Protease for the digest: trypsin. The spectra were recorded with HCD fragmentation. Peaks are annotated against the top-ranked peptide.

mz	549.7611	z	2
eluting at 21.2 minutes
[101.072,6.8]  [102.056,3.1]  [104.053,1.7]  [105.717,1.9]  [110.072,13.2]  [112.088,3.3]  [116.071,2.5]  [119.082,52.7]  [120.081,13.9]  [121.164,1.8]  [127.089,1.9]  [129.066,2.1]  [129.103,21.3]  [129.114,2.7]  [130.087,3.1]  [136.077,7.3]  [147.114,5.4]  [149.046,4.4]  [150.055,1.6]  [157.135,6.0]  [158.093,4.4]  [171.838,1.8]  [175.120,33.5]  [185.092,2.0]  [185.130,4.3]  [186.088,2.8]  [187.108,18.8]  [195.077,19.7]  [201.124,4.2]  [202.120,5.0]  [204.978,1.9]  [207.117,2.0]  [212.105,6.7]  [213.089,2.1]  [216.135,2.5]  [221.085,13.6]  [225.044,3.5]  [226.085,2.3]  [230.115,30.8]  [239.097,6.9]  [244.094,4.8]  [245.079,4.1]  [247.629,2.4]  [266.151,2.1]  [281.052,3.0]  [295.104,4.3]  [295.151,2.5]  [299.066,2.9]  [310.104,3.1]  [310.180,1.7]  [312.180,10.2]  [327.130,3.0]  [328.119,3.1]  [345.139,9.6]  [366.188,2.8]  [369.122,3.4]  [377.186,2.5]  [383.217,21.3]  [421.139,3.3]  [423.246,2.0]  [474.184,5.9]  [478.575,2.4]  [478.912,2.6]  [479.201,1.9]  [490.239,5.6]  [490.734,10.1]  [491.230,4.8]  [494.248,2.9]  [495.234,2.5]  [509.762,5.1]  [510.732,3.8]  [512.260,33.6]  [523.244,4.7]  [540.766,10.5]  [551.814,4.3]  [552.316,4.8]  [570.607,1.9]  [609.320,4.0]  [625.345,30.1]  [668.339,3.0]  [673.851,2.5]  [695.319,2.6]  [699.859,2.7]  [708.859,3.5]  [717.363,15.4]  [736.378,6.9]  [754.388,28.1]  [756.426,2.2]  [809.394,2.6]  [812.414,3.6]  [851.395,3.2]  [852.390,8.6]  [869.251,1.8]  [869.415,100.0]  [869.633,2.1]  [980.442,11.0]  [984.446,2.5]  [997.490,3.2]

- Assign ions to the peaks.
  y1 (175.120) | y2 (312.180) | y3 (383.217) | y4 (512.260) | y5 (625.345) | y6 (754.388) | y7 (869.415) | b2 (230.115) | b3 (345.139) | b4 (474.184) | y1-NH3 (158.093) | y2-NH3 (295.151) | y3-NH3 (366.188) | y4-H2O (494.248) | y4-NH3 (495.234) | y4-H2O 2+ (247.629) | y6-H2O (736.378) | y7-NH3 (852.390) | y8-NH3 (980.442) | y8-H2O 2+ (490.239) | b2-H2O (212.105) | b2-NH3 (213.089) | b3-H2O (327.130) | b3-NH3 (328.119) | a2 (202.120) | int. QD (244.094) | int. DE (245.079) | Q immonium (101.072) | E immonium (102.056) | H immonium (110.072) | R-NH3 immonium (112.088) | R immonium (129.114)

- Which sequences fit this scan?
  1. TQDEIEAHR - 90%